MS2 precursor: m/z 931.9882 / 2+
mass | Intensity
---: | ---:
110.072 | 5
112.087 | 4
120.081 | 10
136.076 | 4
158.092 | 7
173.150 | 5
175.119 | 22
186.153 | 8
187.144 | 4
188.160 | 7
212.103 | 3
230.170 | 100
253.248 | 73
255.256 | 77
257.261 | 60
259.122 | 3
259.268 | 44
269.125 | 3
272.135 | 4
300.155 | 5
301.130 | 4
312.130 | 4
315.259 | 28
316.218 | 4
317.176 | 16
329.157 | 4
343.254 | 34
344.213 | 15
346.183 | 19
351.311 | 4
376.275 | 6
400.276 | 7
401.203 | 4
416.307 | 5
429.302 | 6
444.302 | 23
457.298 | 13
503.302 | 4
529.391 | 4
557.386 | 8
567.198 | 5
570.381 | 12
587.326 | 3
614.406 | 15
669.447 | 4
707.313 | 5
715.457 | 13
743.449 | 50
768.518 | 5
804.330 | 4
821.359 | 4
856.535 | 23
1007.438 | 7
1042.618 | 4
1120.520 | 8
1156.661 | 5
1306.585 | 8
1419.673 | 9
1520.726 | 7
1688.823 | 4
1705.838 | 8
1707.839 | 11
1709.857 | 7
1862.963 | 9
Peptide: [+229.1629]-LTLGEIWNMTEGNR
Estimated probability: 99%
Lower-ranked matches: none in contention
PTMs: a TMT 6/10/11-plex tag on the N-terminus; Molecular formula: C78[13C]4H132N21[15N]O25S; Backbone bonds with an ion: 10 of 13; Neutral mass: 1861.962 Da; Order not fixed by the main ion series: M9-E11, G12-N13
Peak assignments:
| m/z | ion |
|---|---|
| 112.09 | imm R-NH3 |
| 158.09 | y1-NH3 |
| 175.12 | y1 |
| 230.17 | cleaved tag |
| 272.14 | y2-NH3 |
| 300.16 | internal LGE |
| 315.26 | a1 |
| 329.16 | y3-NH3 |
| 343.25 | b1 |
| 346.18 | y3 |
| 401.20 | internal TLGE |
| 416.31 | a2 |
| 444.30 | b2 |
| 529.39 | a3 |
| 557.39 | b3 |
| 614.41 | b4 |
| 707.31 | y6 |
| 715.46 | a5 |
| 743.45 | b5 |
| 804.33 | y7-NH3 |
| 821.36 | y7 |
| 856.54 | b6 |
| 1007.44 | y8 |
| 1042.62 | b7 |
| 1120.52 | y9 |
| 1156.66 | b8 |
| 1306.59 | y11 |
| 1419.67 | y12 |
| 1520.73 | y13 |
| 1862.96 | p |

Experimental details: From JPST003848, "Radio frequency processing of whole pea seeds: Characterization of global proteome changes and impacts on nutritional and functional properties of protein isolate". The sample is from Lathyrus oleraceus subsp. oleraceus. Enzyme used for proteolysis: trypsin. The mass spectrometer used for acquisition was Q Exactive.